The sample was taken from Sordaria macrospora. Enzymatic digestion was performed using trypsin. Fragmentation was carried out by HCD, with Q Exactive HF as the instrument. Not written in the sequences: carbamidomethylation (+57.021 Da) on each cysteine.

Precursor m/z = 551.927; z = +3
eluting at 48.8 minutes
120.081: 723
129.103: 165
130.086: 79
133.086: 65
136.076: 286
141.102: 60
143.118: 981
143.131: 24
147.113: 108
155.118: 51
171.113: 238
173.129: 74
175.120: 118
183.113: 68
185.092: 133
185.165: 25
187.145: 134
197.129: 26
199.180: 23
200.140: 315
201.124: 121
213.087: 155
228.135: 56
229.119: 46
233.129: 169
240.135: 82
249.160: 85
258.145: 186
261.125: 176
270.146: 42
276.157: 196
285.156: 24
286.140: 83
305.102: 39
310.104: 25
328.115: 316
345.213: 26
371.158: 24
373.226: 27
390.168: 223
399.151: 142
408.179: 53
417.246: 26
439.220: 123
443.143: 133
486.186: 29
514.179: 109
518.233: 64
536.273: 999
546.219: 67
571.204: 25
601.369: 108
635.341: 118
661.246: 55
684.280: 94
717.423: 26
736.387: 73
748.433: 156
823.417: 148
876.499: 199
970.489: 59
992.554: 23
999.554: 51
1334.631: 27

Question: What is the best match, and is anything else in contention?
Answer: GIDPDDAFSTVPYEK
Est. probability: 99%

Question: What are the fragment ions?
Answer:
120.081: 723 F immonium
129.103: 165 y1-H2O
130.086: 79 y1-NH3
133.086: 65 none
136.076: 286 Y immonium
141.102: 60 none
143.118: 981 a2
143.131: 24 none
147.113: 108 y1
155.118: 51 none
171.113: 238 b2
173.129: 74 int TV-CO
175.120: 118 none
183.113: 68 int TV-H2O
185.092: 133 int DP-CO
185.165: 25 none
187.145: 134 none
197.129: 26 int VP
199.180: 23 none
200.140: 315 none
201.124: 121 int TV
213.087: 155 int DP
228.135: 56 none
229.119: 46 int ID
233.129: 169 int PY-CO
240.135: 82 none
249.160: 85 none
258.145: 186 a3
261.125: 176 int PY
270.146: 42 none
276.157: 196 y2
285.156: 24 none
286.140: 83 b3
305.102: 39 none
310.104: 25 none
328.115: 316 int DPD
345.213: 26 none
371.158: 24 none
373.226: 27 none
390.168: 223 int PYE
399.151: 142 int PDDA
408.179: 53 none
417.246: 26 none
439.220: 123 y3
443.143: 133 int DPDD
486.186: 29 none
514.179: 109 none
518.233: 64 none
536.273: 999 y4
546.219: 67 int PDDAF
571.204: 25 none
601.369: 108 none
635.341: 118 y5
661.246: 55 none
684.280: 94 b7
717.423: 26 none
736.387: 73 y6
748.433: 156 none
823.417: 148 y7
876.499: 199 none
970.489: 59 y8
992.554: 23 none
999.554: 51 none
1334.631: 27 none

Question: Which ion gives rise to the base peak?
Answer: That's y4 at m/z 536.273, in other words the last 4 residues (PYEK), charge 1+.

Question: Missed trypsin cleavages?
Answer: Count: 0.

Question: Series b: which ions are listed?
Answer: b2, b3 and b7.